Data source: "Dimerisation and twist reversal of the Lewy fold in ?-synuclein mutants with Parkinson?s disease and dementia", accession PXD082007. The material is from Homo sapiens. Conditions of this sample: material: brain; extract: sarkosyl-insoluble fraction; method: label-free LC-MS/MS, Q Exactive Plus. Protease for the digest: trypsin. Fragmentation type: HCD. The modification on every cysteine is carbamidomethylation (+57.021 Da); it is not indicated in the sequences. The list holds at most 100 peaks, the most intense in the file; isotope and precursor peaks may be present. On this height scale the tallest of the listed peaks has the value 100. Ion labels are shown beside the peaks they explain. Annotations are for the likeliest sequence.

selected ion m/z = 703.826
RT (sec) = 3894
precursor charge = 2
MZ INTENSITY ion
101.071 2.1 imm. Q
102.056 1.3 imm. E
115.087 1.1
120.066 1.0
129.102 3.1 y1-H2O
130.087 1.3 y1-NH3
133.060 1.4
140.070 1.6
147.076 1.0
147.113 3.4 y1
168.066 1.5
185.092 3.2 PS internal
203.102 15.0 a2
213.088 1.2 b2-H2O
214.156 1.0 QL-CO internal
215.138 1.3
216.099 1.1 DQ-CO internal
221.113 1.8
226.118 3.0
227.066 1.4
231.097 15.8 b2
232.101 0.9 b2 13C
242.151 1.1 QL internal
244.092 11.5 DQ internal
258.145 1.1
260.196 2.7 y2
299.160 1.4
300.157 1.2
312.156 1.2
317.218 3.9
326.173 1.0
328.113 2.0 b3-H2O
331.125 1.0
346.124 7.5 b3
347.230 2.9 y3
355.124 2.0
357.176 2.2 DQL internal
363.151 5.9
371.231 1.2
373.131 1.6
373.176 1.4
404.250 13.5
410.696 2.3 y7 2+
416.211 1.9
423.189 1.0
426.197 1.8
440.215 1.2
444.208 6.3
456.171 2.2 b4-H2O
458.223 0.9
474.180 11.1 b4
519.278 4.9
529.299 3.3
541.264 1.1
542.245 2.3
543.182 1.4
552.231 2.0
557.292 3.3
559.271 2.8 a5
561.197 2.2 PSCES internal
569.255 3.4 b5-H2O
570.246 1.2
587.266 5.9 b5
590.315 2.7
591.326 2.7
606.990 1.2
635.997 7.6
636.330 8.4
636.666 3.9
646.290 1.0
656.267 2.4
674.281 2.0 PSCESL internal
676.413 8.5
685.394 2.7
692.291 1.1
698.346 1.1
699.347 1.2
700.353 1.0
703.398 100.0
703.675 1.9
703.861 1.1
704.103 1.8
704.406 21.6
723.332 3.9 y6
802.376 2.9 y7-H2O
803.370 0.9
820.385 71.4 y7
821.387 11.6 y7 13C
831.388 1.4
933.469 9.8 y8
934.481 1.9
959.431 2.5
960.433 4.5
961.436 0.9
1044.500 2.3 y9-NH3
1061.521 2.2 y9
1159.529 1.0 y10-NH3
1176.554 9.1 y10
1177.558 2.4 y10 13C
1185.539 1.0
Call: TEDQLPSCESLK, 99%
Monoisotopic mass: 1405.6395 Da
Share of listed intensity explained: 46%
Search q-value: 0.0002
Protein: Phosphoglycerate mutase 1 (PGAM1, P18669)
Protein positions: 146-157
Taxon: Homo sapiens
Precursor neutral mass: 1405.637 Da